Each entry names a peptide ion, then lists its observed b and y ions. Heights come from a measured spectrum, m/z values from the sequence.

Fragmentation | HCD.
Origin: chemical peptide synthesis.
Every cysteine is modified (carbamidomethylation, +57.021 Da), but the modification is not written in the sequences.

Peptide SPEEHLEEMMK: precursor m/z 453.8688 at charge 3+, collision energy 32
mz:147.113 ab:999 y1,
mz:185.092 ab:117 b2,
mz:278.153 ab:73 y2,
mz:409.194 ab:555 y3,
mz:459.215 ab:132 y7²⁺,
mz:523.736 ab:28 y8²⁺,
mz:541.727 ab:38 b9²⁺,
mz:580.236 ab:80 b5,
mz:588.257 ab:178 y9²⁺,
mz:636.784 ab:177 y10²⁺,
mz:667.279 ab:175 y5,
mz:693.320 ab:16 b6,
mz:780.363 ab:185 y6,
mz:917.422 ab:40 y7,
mz:951.405 ab:10 b8,
mz:1175.507 ab:16 y9

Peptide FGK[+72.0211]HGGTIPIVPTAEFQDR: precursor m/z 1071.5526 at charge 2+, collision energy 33
mz:175.119 ab:161 y1,
mz:290.146 ab:18 y2,
mz:405.213 ab:165 b3,
mz:418.204 ab:15 y3,
mz:542.272 ab:115 b4,
mz:565.273 ab:103 y4,
mz:599.294 ab:95 b5,
mz:656.315 ab:63 b6,
mz:694.315 ab:21 y5,
mz:757.363 ab:148 b7,
mz:765.353 ab:23 y6,
mz:866.400 ab:19 y7,
mz:869.450 ab:30 y16²⁺,
mz:870.447 ab:188 b8,
mz:963.453 ab:452 y8,
mz:967.500 ab:14 b9,
mz:969.508 ab:5 y17²⁺,
mz:1062.521 ab:135 y9,
mz:1080.584 ab:44 b10,
mz:1175.605 ab:33 y10,
mz:1179.652 ab:44 b11,
mz:1272.658 ab:999 y11,
mz:1385.742 ab:106 y12,
mz:1486.790 ab:51 y13,
mz:1543.812 ab:101 y14,
mz:1600.833 ab:235 y15,
mz:1737.892 ab:27 y16

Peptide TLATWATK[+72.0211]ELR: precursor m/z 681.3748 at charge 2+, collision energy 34
mz:175.119 ab:241 y1,
mz:215.139 ab:807 b2,
mz:286.176 ab:234 b3,
mz:288.203 ab:188 y2,
mz:387.224 ab:62 b4,
mz:417.246 ab:93 y3,
mz:488.267 ab:27 y7²⁺,
mz:617.362 ab:179 y4,
mz:718.409 ab:537 y5,
mz:789.446 ab:999 y6,
mz:975.526 ab:760 y7,
mz:1076.573 ab:674 y8,
mz:1147.611 ab:922 y9,
mz:1260.695 ab:15 y10